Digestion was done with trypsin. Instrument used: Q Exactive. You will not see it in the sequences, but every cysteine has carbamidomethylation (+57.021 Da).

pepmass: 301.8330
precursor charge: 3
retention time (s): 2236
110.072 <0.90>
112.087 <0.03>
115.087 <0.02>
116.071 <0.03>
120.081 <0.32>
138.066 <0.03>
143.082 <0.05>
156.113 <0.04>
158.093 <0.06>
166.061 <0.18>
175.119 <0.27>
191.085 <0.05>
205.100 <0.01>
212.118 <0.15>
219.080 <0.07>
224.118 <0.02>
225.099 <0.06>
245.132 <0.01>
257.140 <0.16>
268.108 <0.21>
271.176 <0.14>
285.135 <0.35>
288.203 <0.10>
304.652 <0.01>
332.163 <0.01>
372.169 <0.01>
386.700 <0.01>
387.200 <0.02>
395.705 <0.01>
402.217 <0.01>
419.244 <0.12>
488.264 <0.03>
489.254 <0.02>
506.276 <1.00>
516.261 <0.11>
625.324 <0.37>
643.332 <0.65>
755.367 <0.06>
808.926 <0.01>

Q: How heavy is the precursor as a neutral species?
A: The expression (m/z − 1.00728) × 3 evaluates to 902.477 Da.

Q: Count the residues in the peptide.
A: The peptide has 7 residues.

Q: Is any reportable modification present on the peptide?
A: No reportable modification.

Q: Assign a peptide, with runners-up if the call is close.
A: LFHSMLR
P(correct): 0.90
Other contenders: none close

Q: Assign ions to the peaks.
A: {"imm. H": 110.072, "imm. R-17": 112.087, "imm. F": 120.081, "y(1)-17": 158.093, "y(1)": 175.119, "SM-28 internal": 191.085, "SM internal": 219.080, "HS internal": 225.099, "y(4)-17^2": 245.132, "FH-28 internal": 257.140, "y(2)-17": 271.176, "FH internal": 285.135, "y(2)": 288.203, "SML internal": 332.163, "FHS internal": 372.169, "y(6)-18^2": 386.700, "y(6)^2": 395.705, "y(3)-17": 402.217, "y(3)": 419.244, "y(4)-18": 488.264, "y(4)-17": 489.254, "y(4)": 506.276, "y(5)-18": 625.324, "y(5)": 643.332}

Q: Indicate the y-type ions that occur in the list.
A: y1, y2, y3, y4, y5 and y6.

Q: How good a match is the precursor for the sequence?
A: Calculation gives m/z 301.8338, hence an error of -2.7 ppm.

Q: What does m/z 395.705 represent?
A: The peak at m/z 395.705 is assigned to y(6)^2, which represents the last 6 residues (FHSMLR), charge 2+.

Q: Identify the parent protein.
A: (Fe-S)-binding protein (TPE_1245, S5ZU81, Treponema pedis), residues 413 to 419.